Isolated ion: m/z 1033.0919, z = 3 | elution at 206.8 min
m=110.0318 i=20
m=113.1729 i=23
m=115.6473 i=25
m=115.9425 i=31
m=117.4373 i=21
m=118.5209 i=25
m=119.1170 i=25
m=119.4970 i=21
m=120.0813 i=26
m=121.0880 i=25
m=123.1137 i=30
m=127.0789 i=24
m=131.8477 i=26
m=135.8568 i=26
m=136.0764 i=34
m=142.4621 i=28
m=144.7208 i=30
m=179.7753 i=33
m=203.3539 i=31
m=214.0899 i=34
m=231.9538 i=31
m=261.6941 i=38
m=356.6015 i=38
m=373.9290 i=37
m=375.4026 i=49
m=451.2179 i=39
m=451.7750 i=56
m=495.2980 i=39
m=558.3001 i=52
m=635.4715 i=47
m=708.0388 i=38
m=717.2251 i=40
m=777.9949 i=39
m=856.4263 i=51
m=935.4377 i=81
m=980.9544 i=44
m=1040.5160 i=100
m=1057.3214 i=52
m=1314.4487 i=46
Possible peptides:
1) TIS[Phospho]IDENMEPS[Phospho]PTGDFYPSPNSPAAGSR (prob. 20%)
2) T[Phospho]ISIDENMEPS[Phospho]PTGDFYPSPNSPAAGSR (prob. 10%)
3) TISIDENMEPS[Phospho]PTGDFY[Phospho]PSPNSPAAGSR (prob. 10%)
4) TISIDENMEPS[Phospho]PT[Phospho]GDFYPSPNSPAAGSR (prob. 10%)
Peak identities (top candidate):
y6 558.30
y9 +PNS 856.43
y11 +PS 1040.52
imm(F) 120.08
imm(Y) 136.08

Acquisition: The sample was obtained from Mus musculus. Sample conditions: material: cerebellar neural progenitor cells (primary culture); extract: phosphopeptides. Enzyme used for proteolysis: trypsin. The instrument used was LTQ Orbitrap Elite.